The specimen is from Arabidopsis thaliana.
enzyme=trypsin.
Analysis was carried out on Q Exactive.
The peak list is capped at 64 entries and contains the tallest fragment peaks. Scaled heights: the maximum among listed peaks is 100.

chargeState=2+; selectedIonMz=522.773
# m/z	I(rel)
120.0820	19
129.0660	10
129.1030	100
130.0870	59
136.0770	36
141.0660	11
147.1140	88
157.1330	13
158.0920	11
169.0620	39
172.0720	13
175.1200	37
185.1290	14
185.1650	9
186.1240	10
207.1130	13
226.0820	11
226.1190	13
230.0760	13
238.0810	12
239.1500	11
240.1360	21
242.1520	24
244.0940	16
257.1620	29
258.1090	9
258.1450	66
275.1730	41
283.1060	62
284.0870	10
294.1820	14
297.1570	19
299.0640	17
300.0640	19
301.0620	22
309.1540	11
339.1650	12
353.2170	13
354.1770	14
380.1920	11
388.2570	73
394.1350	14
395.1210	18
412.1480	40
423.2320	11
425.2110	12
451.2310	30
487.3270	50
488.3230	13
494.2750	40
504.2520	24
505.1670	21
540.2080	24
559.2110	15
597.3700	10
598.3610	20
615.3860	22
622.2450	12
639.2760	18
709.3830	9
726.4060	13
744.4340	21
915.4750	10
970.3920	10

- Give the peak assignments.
  129.1030  y1-H2O+
130.0870  y1-NH3+
147.1140  y1+
169.0620  b2-H2O+
172.0720  internal GN
226.0820  internal NE-H2O
242.1520  internal LQ
244.0940  internal NE
257.1620  y2-H2O+
258.1090  internal EQ
258.1450  y2-NH3+
275.1730  y2+
283.1060  b3-H2O+
284.0870  b3-NH3+
388.2570  y3+
412.1480  b4-H2O+
487.3270  y4+
540.2080  b5-H2O+
598.3610  y5-NH3+
615.3860  y5+
639.2760  b6-H2O+
744.4340  y6+

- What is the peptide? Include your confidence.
  1. EGNEQVLQK: 0.99

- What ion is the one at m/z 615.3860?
  Identity of m/z 615.3860: y5+ - the last 5 residues (QVLQK), charge 1+.

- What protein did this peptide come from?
  PLASMODESMATA CALLOSE-BINDING PROTEIN 4 (PDCB4, Q93V72), residues 26 to 34; the same sequence is also encoded elsewhere (other genes: 2).

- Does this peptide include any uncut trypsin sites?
  None.

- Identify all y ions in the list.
  y1, y2, y3, y4, y5 and y6.